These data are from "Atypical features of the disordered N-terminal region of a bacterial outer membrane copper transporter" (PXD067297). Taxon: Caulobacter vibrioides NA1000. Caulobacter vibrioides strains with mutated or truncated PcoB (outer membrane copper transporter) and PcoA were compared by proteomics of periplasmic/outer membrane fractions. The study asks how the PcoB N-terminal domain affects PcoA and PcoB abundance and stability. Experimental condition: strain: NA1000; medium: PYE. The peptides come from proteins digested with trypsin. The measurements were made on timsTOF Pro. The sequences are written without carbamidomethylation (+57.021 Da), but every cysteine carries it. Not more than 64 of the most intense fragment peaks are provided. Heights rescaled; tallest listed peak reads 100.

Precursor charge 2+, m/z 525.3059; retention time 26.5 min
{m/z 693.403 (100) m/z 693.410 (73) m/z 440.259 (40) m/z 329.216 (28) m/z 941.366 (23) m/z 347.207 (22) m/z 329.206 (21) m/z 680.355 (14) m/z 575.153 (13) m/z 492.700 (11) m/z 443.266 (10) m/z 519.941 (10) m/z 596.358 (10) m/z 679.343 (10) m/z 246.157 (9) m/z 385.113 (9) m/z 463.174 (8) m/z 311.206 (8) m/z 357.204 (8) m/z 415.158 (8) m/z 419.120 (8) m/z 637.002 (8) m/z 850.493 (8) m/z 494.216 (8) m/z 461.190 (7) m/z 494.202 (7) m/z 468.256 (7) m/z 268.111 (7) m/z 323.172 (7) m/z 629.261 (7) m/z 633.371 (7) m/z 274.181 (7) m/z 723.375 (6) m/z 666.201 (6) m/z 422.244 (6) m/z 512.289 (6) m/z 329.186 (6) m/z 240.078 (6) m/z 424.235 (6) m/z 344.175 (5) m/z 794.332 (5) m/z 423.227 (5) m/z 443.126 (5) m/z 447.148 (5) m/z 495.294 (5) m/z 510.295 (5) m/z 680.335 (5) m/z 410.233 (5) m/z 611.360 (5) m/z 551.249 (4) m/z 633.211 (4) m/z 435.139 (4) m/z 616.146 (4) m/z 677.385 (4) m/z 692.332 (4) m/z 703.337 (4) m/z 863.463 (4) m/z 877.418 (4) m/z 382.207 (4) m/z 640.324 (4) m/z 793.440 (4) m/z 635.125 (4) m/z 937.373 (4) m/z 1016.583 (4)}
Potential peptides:
#1 LSGVPGVPPAR, 0.60
Precursor neutral mass: 1048.597 Da
Peak labels: 246.157 y2 +AR, 440.259 y4 +PP, 596.358 y6 +GV, 693.403 y7 +P, 347.207 y7²⁺, 423.227 y4-NH3